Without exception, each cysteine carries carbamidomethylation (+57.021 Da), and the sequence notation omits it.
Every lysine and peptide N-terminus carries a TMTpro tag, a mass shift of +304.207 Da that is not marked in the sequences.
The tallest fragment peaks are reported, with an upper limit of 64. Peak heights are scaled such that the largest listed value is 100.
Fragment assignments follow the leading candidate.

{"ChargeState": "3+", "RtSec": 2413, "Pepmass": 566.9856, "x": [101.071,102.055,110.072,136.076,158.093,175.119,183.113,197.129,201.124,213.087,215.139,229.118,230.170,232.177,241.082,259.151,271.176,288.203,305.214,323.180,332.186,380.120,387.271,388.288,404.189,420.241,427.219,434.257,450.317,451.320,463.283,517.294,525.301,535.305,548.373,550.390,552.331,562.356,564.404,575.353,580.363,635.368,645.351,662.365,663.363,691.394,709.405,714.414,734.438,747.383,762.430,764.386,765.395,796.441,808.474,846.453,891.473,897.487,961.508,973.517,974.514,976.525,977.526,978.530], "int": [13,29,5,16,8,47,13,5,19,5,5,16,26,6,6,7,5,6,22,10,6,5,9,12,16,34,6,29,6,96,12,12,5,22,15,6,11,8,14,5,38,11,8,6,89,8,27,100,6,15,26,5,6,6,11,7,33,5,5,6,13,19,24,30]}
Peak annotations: 451.320 = y1 +K; 580.363 = y2 +E; 709.405 = y3 +E; 808.474 = y4 +V; 434.257 = b1 +E; 535.305 = b2 +T; 663.363 = b3 +Q; 762.430 = b4 +V; 891.473 = b5 +E; 562.356 = y2-18; 691.394 = y3-18; 517.294 = b2-18; 645.351 = b3-18; 973.517 = b6-17; 635.368 = a3; 734.438 = a4; 101.071 = Imm-Q; 102.055 = Imm-E; 305.214 = whole tag
Sequences that fit:
#1 ETQVEVEEK - high, 99%
Theoretical neutral mass: 1697.9333 Da | Mass error: +1.0 ppm | Bonds covered: 8 of 8 | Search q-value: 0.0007 | Residues whose order the peaks leave open: none

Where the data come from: The biological source of the sample is Arabidopsis thaliana. Recorded for this sample: material: seedlings; medium: MS solid medium. Digestion: trypsin. Data were collected with HCD fragmentation on Q Exactive HF.